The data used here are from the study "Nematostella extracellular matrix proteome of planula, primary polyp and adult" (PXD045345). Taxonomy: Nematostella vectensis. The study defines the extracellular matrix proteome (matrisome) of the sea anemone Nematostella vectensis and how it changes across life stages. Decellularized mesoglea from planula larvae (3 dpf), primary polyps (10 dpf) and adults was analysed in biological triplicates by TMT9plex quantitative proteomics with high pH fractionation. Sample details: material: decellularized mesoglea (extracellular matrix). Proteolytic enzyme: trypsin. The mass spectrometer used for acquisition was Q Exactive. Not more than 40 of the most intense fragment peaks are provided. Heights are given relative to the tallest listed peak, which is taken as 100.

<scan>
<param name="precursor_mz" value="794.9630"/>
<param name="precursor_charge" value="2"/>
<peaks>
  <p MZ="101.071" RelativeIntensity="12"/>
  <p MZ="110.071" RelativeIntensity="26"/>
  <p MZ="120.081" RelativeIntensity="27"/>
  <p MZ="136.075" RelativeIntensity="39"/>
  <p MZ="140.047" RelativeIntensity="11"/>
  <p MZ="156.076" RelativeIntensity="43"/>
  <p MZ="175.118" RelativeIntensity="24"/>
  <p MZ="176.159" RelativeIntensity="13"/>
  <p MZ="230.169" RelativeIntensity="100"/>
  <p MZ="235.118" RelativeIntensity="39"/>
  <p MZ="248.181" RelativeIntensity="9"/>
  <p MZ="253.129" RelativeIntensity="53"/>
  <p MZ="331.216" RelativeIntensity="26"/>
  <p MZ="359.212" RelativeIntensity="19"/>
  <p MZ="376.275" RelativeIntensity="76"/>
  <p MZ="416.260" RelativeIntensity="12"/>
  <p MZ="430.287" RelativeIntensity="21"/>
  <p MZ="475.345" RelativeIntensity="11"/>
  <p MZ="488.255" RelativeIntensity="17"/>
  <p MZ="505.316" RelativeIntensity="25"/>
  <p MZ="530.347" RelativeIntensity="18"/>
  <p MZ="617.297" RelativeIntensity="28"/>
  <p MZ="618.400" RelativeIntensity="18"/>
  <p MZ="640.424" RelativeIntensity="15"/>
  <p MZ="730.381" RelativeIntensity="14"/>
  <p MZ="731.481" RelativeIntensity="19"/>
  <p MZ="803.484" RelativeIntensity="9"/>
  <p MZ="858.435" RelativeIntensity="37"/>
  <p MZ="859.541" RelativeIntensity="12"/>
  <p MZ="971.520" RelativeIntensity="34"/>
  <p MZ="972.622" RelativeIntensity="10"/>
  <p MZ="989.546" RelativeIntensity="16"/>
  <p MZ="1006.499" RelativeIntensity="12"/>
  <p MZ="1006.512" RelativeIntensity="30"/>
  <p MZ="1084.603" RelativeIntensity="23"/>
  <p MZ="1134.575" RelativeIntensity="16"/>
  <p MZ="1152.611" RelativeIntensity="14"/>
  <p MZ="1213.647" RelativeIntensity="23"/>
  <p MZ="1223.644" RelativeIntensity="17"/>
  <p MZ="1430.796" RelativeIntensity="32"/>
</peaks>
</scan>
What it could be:
1) [+229.1629]-EEELQLLEK[+229.1629] (prob. 0.99)
Modified residues: a TMT 6/10/11-plex tag on the N-terminus and a TMT 6/10/11-plex tag on K9
Share of listed intensity explained: 49%
Bonds covered: 8 of 8
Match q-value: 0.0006
Observed mass: 1587.911 Da
Peak identities:
y1: 376.275
y2: 505.316
y3: 618.400
y4: 731.481
y5: 859.541
y6: 972.622
b1: 359.212
b2: 488.255
b3: 617.297
b4: 730.381
b5: 858.435
b6: 971.520
b7: 1084.603
b8: 1213.647
a1: 331.216
Q immonium: 101.071
whole tag: 230.169